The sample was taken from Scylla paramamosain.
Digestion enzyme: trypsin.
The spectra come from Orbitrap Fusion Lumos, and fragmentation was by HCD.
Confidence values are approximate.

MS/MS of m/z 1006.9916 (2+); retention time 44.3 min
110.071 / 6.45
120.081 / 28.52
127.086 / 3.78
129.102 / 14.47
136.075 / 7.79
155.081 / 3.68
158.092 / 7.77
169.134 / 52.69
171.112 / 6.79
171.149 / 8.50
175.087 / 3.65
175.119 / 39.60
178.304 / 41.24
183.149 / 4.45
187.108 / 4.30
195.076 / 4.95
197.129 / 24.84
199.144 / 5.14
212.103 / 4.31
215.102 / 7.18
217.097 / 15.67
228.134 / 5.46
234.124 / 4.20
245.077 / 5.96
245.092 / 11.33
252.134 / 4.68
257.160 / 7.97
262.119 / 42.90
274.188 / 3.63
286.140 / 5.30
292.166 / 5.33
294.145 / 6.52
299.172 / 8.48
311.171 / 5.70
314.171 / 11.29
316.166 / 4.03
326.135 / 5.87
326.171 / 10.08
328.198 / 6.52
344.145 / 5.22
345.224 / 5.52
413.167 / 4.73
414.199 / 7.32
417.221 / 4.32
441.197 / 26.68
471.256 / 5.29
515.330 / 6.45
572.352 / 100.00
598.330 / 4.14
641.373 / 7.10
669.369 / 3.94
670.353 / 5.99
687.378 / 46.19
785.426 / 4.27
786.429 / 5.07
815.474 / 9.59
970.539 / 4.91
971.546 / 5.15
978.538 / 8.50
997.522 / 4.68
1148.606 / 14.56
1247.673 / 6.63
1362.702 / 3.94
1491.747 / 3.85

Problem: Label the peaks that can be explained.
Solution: y1 at 175.12 | y2 at 274.19 | y3 at 345.22 | y5 at 515.33 | y6 at 572.35 | y7 at 687.38 | y8 at 815.47 | y9 at 978.54 | b2 at 262.12 | y1-NH3 at 158.09 | y2-NH3 at 257.16 | y3-NH3 at 328.20 | y7-H2O at 669.37 | y7-NH3 at 670.35 | y11-CH4SO at 1148.61 | y12-CH4SO at 1247.67 | y13-CH4SO at 1362.70 | y14-CH4SO at 1491.75 | b2-NH3 at 245.09 | a2 at 234.12 | int PV-CO at 169.13 | int GI at 171.11 | int VS at 187.11 | int PV at 197.13 | int NP at 212.10 | int DV at 215.10 | int GGI at 228.13 | int ED at 245.08 | int YK at 292.17 | int GGIA at 299.17 | int NPV at 311.17 | int VED-H2O at 326.14 | int PVE at 326.17 | int VED at 344.15 | int PVED at 441.20 | immonium F at 120.08 | immonium Y at 136.08

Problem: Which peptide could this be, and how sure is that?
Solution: FNPVEDVSM(ox)YKDGGIAVR 0.99

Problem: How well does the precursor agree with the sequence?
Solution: Referenced to the computed m/z of 1006.9909, the error is +0.7 ppm.

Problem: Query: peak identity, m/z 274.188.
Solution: That's y2 at m/z 274.188, in other words the last 2 residues (VR), charge 1+.

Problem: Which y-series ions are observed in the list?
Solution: y1, y2, y3, y5, y6, y7, y8 and y9.